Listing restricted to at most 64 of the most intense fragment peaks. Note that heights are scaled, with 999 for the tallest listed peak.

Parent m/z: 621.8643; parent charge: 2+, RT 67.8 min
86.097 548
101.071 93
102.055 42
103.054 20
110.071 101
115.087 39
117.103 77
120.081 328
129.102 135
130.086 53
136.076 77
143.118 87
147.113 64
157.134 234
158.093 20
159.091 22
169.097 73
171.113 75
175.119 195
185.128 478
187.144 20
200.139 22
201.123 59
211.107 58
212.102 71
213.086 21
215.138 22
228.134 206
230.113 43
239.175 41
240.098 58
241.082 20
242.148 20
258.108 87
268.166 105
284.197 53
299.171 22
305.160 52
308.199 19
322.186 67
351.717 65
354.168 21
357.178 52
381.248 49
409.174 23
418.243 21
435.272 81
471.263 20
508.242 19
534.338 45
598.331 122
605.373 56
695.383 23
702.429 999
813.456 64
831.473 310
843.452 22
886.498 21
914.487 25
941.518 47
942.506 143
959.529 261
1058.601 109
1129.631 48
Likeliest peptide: LAVQEPAVLFR [confident, 99%]
Modifications: none
Elemental formula: C58H95N15O15
Bonds covered: 10 of 10
Marked peaks: 86.097 [imm. L/I]; 101.071 [imm. Q]; 102.055 [imm. E]; 120.081 [imm. F]; 143.118 [int(AV-CO)]; 157.134 [a2]; 158.093 [y1-NH3]; 169.097 [int(PA)]; 171.113 [int(AV)]; 175.119 [y1]; 185.128 [b2]; 200.139 [int(VQ-CO)]; 228.134 [int(VQ)]; 230.113 [int(QE-CO)]; 240.098 [int(QE-H2O)]; 258.108 [int(QE)]; 268.166 [int(PAV)]; 284.197 [b3]; 299.171 [int(AVQ)]; 305.160 [y2-NH3]; 322.186 [y2]; 351.717 [y6++]; 357.178 [int(VQE)]; 381.248 [int(PAVL)]; 418.243 [y3-NH3]; 435.272 [y3]; 471.263 [y8-H2O++]; 534.338 [y4]; 605.373 [y5]; 702.429 [y6]; 813.456 [y7-H2O]; 831.473 [y7]; 941.518 [y8-H2O]; 942.506 [y8-NH3]; 959.529 [y8]; 1058.601 [y9]; 1129.631 [y10]

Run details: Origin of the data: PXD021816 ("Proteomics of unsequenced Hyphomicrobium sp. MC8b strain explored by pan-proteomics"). The sample derives from Hyphomicrobium sp. MC8b. Sample details: strain: MC8b; material: cells; medium: mineral minimal medium; time: exponential phase; genome: PRJEB40967. For digestion, trypsin was used. Acquisition was done on Q Exactive HF.